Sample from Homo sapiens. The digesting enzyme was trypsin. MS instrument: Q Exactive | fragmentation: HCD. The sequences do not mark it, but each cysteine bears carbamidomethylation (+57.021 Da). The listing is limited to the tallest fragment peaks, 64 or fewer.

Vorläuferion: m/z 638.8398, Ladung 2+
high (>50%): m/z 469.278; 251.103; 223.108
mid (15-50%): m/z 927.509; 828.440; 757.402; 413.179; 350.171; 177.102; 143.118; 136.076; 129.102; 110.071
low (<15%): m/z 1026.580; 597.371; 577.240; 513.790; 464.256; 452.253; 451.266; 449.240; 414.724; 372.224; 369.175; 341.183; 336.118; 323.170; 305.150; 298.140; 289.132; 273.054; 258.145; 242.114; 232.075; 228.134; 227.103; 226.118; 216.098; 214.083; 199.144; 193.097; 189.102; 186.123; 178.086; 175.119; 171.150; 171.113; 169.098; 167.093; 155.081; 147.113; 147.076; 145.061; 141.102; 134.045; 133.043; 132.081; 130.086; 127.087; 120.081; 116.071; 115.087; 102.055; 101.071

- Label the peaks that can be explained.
  147.11	y1+ +K
372.22	y3+ +PQ
469.28	y4+ +P
597.37	y5+ +K
757.40	y6+ +C
828.44	y7+ +A
414.72	y7++
927.51	y8+ +V
464.26	y8++
1026.58	y9+ +V
513.79	y9++
251.10	b2+ +SY
350.17	b3+ +V
449.24	b4+ +V
129.10	y1-H2O+
130.09	y1-NH3+
258.15	y2-NH3+
451.27	y4-H2O+
452.25	y4-NH3+
223.11	a2+
143.12	internal VA-CO
171.11	internal VA
171.15	internal VV-CO
199.14	internal VV
226.12	internal PQ
232.08	internal AC
289.13	internal CK
323.17	internal PPQ
101.07	imm(Q)
133.04	imm(C(cam))
136.08	imm(Y)

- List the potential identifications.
    SYVVACKPPQK | 0.99

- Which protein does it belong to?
  Ribonuclease 7 (RNASE7, Q9H1E1), residues 129 to 139.

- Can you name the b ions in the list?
  b2, b3 and b4.